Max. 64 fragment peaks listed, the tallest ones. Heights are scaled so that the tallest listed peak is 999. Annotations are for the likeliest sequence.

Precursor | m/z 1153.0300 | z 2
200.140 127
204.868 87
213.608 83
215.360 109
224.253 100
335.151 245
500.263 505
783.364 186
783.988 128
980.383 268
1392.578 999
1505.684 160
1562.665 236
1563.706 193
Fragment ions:
335.151 → y2+
980.383 → y7+
1392.578 → y11+
1505.684 → y12+
1562.665 → y13+
783.364 → b8-NH3+
200.140 → a2+
Peptide call: NLMAEALGIPVTDHTYEDC(+57.02)R (high, 90%)
Modified residues: carbamidomethylation on C19
Molecular formula: C97H153N27O34S2
Monoisotopic mass: 2304.0515 Da
Mass error: -2.6 ppm
Share of listed intensity explained: 65%
Bond coverage: 5 of 19
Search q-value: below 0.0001
Source protein: Lysophosphatidylcholine acyltransferase 2 (LPCAT2, Q7L5N7)
Position in protein: 308-327

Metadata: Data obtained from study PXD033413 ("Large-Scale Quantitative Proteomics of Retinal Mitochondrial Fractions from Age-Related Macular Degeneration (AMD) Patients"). Source organism: Homo sapiens. Protein cleavage by trypsin. Recorded on Orbitrap Fusion Lumos.